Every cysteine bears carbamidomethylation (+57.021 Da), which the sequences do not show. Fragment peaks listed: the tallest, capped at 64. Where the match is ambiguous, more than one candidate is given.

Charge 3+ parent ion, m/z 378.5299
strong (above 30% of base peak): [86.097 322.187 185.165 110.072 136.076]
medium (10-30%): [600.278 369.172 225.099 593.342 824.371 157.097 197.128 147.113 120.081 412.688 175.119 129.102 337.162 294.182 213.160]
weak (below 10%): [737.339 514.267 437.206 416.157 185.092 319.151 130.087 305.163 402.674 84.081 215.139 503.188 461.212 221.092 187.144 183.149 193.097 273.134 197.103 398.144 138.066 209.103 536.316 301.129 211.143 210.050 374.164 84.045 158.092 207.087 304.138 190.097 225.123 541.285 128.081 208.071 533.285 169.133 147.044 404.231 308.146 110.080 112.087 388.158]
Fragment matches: 86.097 is immonium L/I; 322.187 is y2; 185.165 is a2; 110.072 is immonium H; 136.076 is immonium Y; 600.278 is y4; 369.172 is y5 2+; 225.099 is internal-SH; 824.371 is y6; 157.097 is internal-PS-CO; 197.128 is internal-VP; 120.081 is immonium F; 412.688 is y6 2+; 175.119 is y1; 213.160 is b2; 737.339 is y5; 416.157 is internal-HYD; 185.092 is internal-PS; 305.163 is y2-NH3; 503.188 is internal-SHYD; 461.212 is y7 2+; 273.134 is internal-HY-CO; 197.103 is internal-SH-CO; 301.129 is internal-HY; 158.092 is y1-NH3; 207.087 is internal-SH-H2O; 169.133 is internal-VP-CO; 112.087 is immonium R-NH3
Suggested sequence: LVPSHYDFR [99%]
Mods: none
Formula: C53H76N14O14
Monoisotopic mass: 1132.5665 Da
Precursor mass error: +1.2 ppm
Cleavages seen: 6 of 8
Peptide ends: one end was not made by the enzyme
Order taken from the database: L1-V2, Y6-D7

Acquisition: Species in the dataset: Caenorhabditis elegans and Homo sapiens. Protein digestion was performed with trypsin. Instrument: Q Exactive HF (fragmentation by HCD).